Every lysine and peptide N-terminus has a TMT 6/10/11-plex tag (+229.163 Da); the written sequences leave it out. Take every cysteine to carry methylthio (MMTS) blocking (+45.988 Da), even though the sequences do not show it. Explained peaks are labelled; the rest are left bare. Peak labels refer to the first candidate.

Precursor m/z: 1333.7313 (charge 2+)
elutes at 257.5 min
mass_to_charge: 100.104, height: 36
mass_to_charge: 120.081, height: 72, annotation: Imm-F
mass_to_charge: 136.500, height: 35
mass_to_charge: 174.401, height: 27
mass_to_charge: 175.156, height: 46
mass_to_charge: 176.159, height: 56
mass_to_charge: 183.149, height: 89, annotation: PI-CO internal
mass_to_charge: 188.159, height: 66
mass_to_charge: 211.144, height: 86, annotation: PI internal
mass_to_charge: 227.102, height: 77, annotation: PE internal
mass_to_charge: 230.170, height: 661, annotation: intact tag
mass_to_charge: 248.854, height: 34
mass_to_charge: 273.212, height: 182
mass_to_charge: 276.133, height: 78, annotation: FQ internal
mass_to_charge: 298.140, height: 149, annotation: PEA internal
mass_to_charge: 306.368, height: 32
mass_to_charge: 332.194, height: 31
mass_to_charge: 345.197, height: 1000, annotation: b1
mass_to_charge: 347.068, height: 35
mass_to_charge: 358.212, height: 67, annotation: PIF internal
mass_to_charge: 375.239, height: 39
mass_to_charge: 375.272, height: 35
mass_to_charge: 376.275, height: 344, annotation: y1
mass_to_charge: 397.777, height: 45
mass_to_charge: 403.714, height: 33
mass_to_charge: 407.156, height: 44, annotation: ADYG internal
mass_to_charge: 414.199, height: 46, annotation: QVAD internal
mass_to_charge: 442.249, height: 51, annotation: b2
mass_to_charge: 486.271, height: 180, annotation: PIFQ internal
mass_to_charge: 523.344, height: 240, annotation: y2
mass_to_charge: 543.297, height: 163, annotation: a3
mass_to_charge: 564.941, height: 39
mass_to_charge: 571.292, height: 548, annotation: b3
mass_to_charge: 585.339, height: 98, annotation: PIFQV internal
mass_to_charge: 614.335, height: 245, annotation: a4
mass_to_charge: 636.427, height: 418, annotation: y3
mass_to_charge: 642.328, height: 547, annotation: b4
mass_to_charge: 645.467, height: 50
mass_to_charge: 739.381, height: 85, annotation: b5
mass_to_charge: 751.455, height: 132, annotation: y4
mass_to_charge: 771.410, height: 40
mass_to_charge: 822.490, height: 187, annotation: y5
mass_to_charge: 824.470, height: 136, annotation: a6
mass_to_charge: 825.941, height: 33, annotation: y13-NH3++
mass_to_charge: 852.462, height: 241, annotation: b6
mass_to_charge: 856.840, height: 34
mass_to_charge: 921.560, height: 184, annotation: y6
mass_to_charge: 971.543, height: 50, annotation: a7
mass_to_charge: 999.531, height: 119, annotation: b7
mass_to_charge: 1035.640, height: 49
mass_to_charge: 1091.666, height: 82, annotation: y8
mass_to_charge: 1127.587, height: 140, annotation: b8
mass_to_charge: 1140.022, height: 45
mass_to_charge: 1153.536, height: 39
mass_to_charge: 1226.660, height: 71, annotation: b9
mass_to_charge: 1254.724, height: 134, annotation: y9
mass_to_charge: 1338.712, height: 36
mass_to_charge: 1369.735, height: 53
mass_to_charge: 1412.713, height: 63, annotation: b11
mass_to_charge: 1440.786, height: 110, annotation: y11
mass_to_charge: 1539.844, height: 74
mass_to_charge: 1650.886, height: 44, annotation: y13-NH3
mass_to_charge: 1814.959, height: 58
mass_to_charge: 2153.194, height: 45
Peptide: DPEAPIFQVADYGIVADLFK [99%]
PTMs: only the fixed ones
Elemental formula: C120[13C]8H194N24[15N]2O35
Calculated monoisotopic mass: 2665.4409 Da
Cleavages seen: 17 of 19
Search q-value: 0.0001
Protein: Electron transfer flavoprotein subunit alpha, mitochondrial (ETFA, A0A5F9CIA0)
Species: Oryctolagus cuniculus
Neutral mass: 2665.448 Da
Residues whose order the peaks leave open: A10-D11, G13-I14

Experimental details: The sample originates from Oryctolagus cuniculus. Sample details: strain: New Zealand White; material: left ventricular myocardium; tmt channels: daunorubicin-treated and saline control, 3 animals each. Digestion enzyme: trypsin. Mass spectrometer: Q Exactive. Fragmentation method: HCD.